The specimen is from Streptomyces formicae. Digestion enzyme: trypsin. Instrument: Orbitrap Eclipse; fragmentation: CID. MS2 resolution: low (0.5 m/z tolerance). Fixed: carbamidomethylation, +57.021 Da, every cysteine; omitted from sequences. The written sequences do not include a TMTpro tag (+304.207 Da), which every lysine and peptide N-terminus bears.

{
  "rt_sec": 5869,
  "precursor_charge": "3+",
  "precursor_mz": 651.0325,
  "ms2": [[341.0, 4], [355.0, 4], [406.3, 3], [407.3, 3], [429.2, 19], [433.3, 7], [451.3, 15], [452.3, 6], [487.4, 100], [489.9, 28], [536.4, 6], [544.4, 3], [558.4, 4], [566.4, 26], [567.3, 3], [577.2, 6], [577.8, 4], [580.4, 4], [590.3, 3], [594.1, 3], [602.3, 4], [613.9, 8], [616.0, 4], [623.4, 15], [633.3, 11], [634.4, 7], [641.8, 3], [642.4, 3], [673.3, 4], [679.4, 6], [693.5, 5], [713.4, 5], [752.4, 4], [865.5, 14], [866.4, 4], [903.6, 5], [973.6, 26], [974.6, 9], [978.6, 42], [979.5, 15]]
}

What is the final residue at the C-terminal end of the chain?
Residue: lysine (K).

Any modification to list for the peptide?
Nope.

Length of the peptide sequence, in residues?
12 residues in total.

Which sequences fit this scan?
GFADGLIPYFDK - near certain, 99%

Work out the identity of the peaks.
- y1, 451.3
- y2, 566.4
- y3, 713.4
- y5, 973.6
- y5 2+, 487.4
- b3, 580.4
- b5, 752.4
- b6, 865.5
- b7, 978.6
- b7 2+, 489.9
- b10 2+, 693.5
- y2 isotope, 567.3
- b6 isotope, 866.4
- y5 isotope, 974.6
- b7 isotope, 979.5

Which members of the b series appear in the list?
b3, b5, b6, b7 and b10.

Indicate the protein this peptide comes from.
Putative transmembrane protein (KY5_4041c, A0A291QBH9), residues 111 to 122.